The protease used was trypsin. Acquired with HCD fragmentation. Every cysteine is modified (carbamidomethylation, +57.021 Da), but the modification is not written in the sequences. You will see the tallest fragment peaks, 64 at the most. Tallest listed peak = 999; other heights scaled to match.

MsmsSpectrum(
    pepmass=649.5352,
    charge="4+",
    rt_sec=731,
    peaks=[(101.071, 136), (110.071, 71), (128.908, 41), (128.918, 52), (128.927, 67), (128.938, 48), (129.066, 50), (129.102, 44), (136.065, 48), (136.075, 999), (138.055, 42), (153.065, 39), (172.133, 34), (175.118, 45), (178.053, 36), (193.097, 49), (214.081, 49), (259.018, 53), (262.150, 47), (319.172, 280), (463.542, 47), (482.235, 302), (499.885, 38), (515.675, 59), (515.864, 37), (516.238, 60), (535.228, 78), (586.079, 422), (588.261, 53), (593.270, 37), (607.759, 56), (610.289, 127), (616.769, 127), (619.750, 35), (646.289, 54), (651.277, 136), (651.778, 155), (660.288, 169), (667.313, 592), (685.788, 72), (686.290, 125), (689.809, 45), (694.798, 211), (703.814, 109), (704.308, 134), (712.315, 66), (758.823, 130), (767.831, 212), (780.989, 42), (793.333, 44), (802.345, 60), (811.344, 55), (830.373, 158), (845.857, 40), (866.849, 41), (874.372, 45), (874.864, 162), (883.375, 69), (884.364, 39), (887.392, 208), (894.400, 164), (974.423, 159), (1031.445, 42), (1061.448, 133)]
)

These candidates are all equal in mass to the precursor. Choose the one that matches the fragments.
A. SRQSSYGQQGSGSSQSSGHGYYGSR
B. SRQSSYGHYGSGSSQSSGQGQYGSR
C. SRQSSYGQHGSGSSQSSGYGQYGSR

Answer: C, SRQSSYGQHGSGSSQSSGYGQYGSR. Matched b and y ions per candidate: 6 for A, 6 for B and 20 for C.

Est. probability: 99%
Peak labels: {"Imm-Q": 101.07, "Imm-H": 110.07, "Imm-Y": 136.08, "y1": 175.12, "y2": 262.15, "y3": 319.17, "y4": 482.24, "b9²⁺": 516.24, "b11²⁺": 588.26, "y5-NH3": 593.27, "b12-H2O²⁺": 607.76, "y5": 610.29, "b12²⁺": 616.77, "b13-H2O²⁺": 651.28, "b13-NH3²⁺": 651.78, "b13²⁺": 660.29, "y6": 667.31, "b14-H2O²⁺": 694.80, "b14²⁺": 703.81, "b15-H2O²⁺": 758.82, "b15²⁺": 767.83, "b16-H2O²⁺": 802.35, "b16²⁺": 811.34, "y7": 830.37, "b17-H2O²⁺": 845.86, "b18-H2O²⁺": 874.37, "b18-NH3²⁺": 874.86, "b18²⁺": 883.38, "y8": 887.39, "b8": 894.40, "y9": 974.42, "b9": 1031.45, "y10": 1061.45}